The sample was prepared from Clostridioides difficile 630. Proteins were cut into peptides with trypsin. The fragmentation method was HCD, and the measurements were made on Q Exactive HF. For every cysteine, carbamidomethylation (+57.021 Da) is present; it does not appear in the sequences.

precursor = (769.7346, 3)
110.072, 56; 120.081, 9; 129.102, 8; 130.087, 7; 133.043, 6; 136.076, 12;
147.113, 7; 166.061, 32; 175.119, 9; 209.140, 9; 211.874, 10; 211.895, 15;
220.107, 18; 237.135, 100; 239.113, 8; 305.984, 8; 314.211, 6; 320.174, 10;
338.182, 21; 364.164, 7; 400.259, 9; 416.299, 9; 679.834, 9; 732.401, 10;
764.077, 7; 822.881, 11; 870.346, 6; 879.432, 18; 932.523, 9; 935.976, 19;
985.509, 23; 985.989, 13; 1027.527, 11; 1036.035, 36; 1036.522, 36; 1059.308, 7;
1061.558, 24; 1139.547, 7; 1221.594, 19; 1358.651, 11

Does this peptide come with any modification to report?
Negative.

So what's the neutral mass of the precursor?
The value is 2306.182 Da, the product of (m/z − 1.00728) and 3.

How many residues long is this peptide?
Its length is 20 residues.

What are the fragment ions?
175.119 [y1 +R], 416.299 [y3 +KI], 732.401 [y6 +SND], 932.523 [y8 +TV], 1061.558 [y9 +E], 1221.594 [y10 +C], 1358.651 [y11 +H], 679.834 [y11^2], 879.432 [y15^2], 935.976 [y16^2 +L], 985.509 [y17^2 +V], 1036.035 [y18^2 +T], 237.135 [b2 +VH], 338.182 [b3 +T], 1027.527 [y18-NH3^2], 320.174 [b3-H2O], 209.140 [a2], 239.113 [internal HT], 314.211 [internal TVL], 110.072 [H immonium], 133.043 [C(cam) immonium]

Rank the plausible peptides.
VHTVLISAQHCETVSNDKIR
Estimated confidence: very high, 99%
Other contenders: -

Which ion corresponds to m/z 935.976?
What appears at m/z 935.976 is y16^2, namely the last 16 residues (LISAQHCETVSNDKIR), charge 2+.

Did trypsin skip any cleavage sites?
Cleavage was missed after K18, for a total of 1.

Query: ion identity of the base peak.
m/z 237.135 is assigned as b2, that is, the first 2 residues (VH), charge 1+.